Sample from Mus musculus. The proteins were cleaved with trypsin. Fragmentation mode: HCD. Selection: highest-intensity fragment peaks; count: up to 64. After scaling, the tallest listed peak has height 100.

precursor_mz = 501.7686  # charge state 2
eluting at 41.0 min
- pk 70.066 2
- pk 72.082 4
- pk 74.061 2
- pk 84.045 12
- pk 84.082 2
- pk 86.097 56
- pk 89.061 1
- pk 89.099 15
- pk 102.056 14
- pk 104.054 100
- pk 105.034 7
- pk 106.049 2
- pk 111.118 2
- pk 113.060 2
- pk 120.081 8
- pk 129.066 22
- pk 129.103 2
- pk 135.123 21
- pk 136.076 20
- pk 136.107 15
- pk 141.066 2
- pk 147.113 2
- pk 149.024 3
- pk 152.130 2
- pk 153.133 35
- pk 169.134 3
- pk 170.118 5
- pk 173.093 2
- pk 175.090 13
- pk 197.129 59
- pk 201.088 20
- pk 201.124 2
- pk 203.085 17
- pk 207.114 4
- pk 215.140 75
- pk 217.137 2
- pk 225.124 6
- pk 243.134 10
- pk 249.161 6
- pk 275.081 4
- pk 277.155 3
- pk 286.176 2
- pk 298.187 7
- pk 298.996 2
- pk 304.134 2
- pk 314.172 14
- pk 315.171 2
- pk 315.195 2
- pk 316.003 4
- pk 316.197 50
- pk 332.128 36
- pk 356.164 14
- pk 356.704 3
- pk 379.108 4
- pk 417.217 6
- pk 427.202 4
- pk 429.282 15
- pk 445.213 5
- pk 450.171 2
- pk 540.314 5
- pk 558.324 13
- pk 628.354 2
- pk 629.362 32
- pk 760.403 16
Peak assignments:
84.045: Imm-E-H2O
86.097: Imm-L/I
102.056: a1+
104.054: Imm-M
135.123: y1-H2O+
136.076: Imm-Y
136.107: y1-NH3+
153.133: y1+
173.093: AE-CO internal
175.090: MA-CO internal
201.088: AE internal
203.085: MA internal
215.140: a2+
225.124: b2-H2O+
243.134: b2+
249.161: IY-CO internal
277.155: IY internal
298.187: y2-H2O+
314.172: AEI internal
316.197: y2+
332.128: MAE internal
356.164: b3-H2O+
417.217: a4+
427.202: b4-H2O+
429.282: y3+
445.213: b4+
540.314: y4-H2O+
558.324: y4+
629.362: y5+
760.403: y6+
Possible identities: {"EIMAEIYK(+6)": "99%"}
Modifications: a heavy SILAC label on K8; Elemental formula: C39[13C]6H73N9O14S; Error: +2.7 ppm; Intensity explained: 78%; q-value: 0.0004; From protein: Cathepsin B (Ctsb, P10605)